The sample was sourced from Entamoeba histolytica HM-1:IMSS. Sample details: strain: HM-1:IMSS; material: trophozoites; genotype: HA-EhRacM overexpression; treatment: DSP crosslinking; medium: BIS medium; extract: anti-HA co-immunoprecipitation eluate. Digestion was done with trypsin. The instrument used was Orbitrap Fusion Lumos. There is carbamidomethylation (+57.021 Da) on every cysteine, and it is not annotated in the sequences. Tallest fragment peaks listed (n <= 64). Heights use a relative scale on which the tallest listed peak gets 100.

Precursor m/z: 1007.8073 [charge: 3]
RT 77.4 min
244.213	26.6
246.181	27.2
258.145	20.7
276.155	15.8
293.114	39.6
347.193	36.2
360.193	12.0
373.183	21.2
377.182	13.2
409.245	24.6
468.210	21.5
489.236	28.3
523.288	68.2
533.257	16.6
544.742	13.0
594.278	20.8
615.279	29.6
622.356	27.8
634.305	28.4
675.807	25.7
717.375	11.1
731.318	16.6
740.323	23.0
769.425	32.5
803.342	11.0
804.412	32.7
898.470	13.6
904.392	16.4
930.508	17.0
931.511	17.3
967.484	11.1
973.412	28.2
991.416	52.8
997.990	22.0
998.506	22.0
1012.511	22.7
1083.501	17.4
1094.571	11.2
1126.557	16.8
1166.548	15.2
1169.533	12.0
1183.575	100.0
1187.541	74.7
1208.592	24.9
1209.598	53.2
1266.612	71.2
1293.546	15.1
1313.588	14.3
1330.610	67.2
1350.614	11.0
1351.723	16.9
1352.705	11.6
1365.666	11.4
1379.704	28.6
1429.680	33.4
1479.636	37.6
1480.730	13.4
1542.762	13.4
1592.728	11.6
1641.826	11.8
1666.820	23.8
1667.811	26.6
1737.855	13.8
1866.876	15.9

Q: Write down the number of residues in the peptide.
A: Length: 26 residues.

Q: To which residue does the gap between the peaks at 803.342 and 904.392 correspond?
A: The residue mass of threonine (T) is 101.048, which matches the gap of 101.050.

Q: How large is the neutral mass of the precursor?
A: Taking the proton mass 1.00728 off the m/z and then multiplying by 3 gives 3020.400 Da.

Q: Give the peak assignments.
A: 246.181 -> y2, 409.245 -> y3, 523.288 -> y4, 622.356 -> y5, 769.425 -> y6, 898.470 -> y7, 1012.511 -> y8, 1126.557 -> y9, 1183.575 -> y10, 1330.610 -> y11, 1429.680 -> y12, 1542.762 -> y13, 803.342 -> b7, 904.392 -> b8, 991.416 -> b9, 544.742 -> b10(2+), 1187.541 -> b11, 594.278 -> b11(2+), 1350.614 -> b12, 675.807 -> b12(2+), 740.323 -> b13(2+), 1592.728 -> b14, 1166.548 -> y10-NH3, 1266.612 -> y11-CH4SO, 1313.588 -> y11-NH3, 973.412 -> b9-H2O, 1169.533 -> b11-H2O, 731.318 -> b13-H2O(2+), 293.114 -> int YE, 360.193 -> int PVY, 377.182 -> int VNY, 489.236 -> int PVYE

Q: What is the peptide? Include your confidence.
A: SVEDKDETSPVYELVM(+15.99)GNNEFVNYVK
P(correct): 0.99

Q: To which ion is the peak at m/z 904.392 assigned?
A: m/z 904.392: b8, the first 8 residues (SVEDKDET), charge 1+.

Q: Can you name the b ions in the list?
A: b7, b8, b9, b10, b11, b12, b13 and b14.

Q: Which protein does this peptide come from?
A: Uncharacterized protein (EHI_021510, C4M063), residues 421 to 446.

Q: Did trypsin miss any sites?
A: Missed sites: 1, after K5.